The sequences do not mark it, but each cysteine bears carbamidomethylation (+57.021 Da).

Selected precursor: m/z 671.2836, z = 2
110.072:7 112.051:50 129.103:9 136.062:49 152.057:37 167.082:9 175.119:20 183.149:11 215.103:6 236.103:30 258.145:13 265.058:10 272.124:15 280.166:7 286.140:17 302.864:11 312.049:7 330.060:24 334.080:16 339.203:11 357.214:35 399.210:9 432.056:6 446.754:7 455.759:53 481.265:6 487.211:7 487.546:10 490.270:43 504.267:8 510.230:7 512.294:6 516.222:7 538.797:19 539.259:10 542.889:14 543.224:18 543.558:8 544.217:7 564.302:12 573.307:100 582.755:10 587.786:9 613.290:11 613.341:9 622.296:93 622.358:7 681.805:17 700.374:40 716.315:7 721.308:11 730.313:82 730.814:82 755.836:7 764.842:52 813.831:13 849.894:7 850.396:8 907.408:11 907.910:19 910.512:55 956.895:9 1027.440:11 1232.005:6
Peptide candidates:
1. S[+79.9663]PS[+79.9663]PISTLSHR (0.99)
PTMs: phosphorylation on S1 and phosphorylation on S3
Elemental formula: C50H86N16O23P2
Mass error: -0.0 ppm
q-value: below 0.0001
Source protein: Metabotropic glutamate receptor 5 (GRM5, P41594)
Order not fixed by the main ion series: P4-I5, S9-H10
Annotation: p-H3PO4^2+ at 622.30 | y_8 at 910.51 | y_8^2+ at 455.76 | y_9-H3PO4^2+ at 490.27 | y_6 at 700.37 | y_1 at 175.12 | y_10-H3PO4^2+ at 538.80 | b_3-H3PO4 at 334.08 | y_9^2+ at 539.26 | b_2 at 265.06 | b_2-H3PO4 at 167.08 | y_5 at 613.34 | y_10^2+ at 587.79 | y_3 at 399.21 | H immonium at 110.07 | b_5-H3PO4 at 544.22 | y_8-H2O^2+ at 446.75 | b_3 at 432.06 | y_4 at 512.29

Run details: The biological material was derived from Homo sapiens. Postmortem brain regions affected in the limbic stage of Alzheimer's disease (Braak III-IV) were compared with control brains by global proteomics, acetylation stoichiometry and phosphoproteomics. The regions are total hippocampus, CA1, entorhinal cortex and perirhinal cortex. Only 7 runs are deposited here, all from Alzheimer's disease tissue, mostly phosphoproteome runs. Conditions of this sample: material: brain tissue, entorhinal cortex; clinical group: Alzheimer's disease (Braak stage III-IV); extract: Fe(III)-IMAC phosphopeptide enrichment. Enzyme: trypsin. Instrument: Q Exactive HF; fragmentation: HCD.